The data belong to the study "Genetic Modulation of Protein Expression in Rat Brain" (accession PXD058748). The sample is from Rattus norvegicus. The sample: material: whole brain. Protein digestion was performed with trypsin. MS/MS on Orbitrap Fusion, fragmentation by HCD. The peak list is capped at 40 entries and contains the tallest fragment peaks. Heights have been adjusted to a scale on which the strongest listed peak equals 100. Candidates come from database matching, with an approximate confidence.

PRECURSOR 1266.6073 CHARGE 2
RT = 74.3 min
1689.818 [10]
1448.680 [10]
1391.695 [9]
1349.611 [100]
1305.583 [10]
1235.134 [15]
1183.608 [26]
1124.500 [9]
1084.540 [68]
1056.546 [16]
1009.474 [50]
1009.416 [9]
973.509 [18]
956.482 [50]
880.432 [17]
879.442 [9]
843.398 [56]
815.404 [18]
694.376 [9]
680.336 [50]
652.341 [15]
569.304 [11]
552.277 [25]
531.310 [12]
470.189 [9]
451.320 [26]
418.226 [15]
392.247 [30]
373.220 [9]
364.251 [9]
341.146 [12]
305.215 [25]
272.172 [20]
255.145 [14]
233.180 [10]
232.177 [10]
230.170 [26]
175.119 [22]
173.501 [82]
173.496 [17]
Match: (tmtpro)-SC(cam)QYLQVPQDEWTGYTPR
Confidence in the match: 99%
Theoretical neutral mass: 2531.2076 Da
Precursor mass error: -3.0 ppm
Protein match: Disks large-associated protein 1 (Dlgap1, P97836)
Location: 320-337
Protein's organism: Rattus norvegicus
Neutral mass: 2531.200 Da
Order taken from the database: P8-Q9, W12-Y15
Identified fragments: y1 at 175.119 | y2-NH3 at 255.145 | y2 at 272.172 | tag ion at 305.215 | int(PQD) at 341.146 | a1 at 364.251 | y3 at 373.220 | b1 at 392.247 | int(PQDE) at 470.189 | b2 at 552.277 | a3 at 652.341 | b3 at 680.336 | a4 at 815.404 | b4 at 843.398 | y7 at 880.432 | b5 at 956.482 | y8 at 1009.474 | a6 at 1056.546 | b6 at 1084.540 | y9 at 1124.500 | b7 at 1183.608 | y11 at 1349.611 | b9-NH3 at 1391.695 | y12 at 1448.680 | y14 at 1689.818